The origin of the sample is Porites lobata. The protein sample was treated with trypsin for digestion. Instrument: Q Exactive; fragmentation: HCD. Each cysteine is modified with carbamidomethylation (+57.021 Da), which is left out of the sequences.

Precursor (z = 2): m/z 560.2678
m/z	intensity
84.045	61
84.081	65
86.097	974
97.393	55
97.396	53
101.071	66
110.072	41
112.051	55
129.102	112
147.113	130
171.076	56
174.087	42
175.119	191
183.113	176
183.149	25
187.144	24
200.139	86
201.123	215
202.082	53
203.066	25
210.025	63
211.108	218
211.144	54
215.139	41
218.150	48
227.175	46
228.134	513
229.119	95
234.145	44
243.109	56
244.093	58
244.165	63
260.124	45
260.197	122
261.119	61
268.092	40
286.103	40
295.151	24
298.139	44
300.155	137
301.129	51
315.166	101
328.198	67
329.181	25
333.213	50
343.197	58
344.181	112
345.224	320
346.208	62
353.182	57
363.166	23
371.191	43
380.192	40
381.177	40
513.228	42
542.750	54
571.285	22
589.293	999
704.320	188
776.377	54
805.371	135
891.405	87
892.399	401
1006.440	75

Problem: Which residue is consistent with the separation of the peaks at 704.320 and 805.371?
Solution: The separation is 101.051, consistent with threonine (T) at residue mass 101.048.

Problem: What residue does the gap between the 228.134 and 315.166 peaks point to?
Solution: The difference is 87.032, which corresponds to serine (S), residue mass 87.032.

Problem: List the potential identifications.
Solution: LNSTDPTSER
P(correct): 99%

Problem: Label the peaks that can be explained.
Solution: 84.045: Imm-E-H2O; 86.097: Imm-L/I; 174.087: int(NS-CO); 175.119: y(1); 200.139: a(2); 202.082: int(NS); 211.108: b(2)-NH3; 228.134: b(2); 295.151: y(5)(2+); 298.139: b(3)-NH3; 315.166: b(3); 513.228: b(5)-H2O; 571.285: y(5)-H2O; 589.293: y(5); 704.320: y(6); 805.371: y(7); 892.399: y(8); 1006.440: y(9)